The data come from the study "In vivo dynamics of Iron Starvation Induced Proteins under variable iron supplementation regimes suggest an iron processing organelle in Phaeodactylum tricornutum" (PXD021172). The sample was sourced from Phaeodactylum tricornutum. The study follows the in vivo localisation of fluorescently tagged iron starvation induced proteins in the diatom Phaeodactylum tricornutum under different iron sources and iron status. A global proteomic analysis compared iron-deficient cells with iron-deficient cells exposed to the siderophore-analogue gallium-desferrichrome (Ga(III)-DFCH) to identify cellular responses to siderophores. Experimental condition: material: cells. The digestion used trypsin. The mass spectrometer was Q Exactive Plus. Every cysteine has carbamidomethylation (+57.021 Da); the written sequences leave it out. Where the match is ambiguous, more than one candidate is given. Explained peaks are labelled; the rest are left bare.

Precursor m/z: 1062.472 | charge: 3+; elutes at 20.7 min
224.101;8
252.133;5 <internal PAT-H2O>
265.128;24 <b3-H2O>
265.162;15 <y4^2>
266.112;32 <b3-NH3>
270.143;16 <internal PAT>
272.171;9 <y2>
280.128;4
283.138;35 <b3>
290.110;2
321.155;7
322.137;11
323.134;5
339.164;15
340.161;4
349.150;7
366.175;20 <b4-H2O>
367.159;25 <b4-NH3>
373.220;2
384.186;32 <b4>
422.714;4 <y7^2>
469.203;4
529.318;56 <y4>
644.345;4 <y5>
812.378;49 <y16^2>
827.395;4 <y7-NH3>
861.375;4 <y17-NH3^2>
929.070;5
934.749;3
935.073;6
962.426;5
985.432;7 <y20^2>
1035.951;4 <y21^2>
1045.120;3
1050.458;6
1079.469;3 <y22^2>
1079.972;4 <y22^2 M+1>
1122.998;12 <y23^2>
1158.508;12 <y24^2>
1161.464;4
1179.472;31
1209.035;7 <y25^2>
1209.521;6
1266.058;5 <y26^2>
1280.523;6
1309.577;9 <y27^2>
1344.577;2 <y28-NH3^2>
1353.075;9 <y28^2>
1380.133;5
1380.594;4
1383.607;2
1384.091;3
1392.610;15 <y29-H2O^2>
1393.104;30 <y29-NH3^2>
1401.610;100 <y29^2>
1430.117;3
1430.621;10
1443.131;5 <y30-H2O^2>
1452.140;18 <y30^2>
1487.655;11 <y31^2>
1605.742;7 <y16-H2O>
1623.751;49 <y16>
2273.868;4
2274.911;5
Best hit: NPATPSSNTASSTSSGN[Deamidated]GSSSSSTSVAEDTRPR
Estimated confidence: very high, 99%
Elemental formula: C122H201N41O59
Calculated mass: 3184.3988 Da
Explained intensity: 78%
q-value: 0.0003
Protein: STI1 domain-containing protein (PTTT1_LOCUS54573, A0A8J9XDI7)
Location: 112-144
Neutral mass: 3184.394 Da
Order taken from the database: N1-P2, S14-N17, G18-V26, A27-E28, T30-R31, P32-R33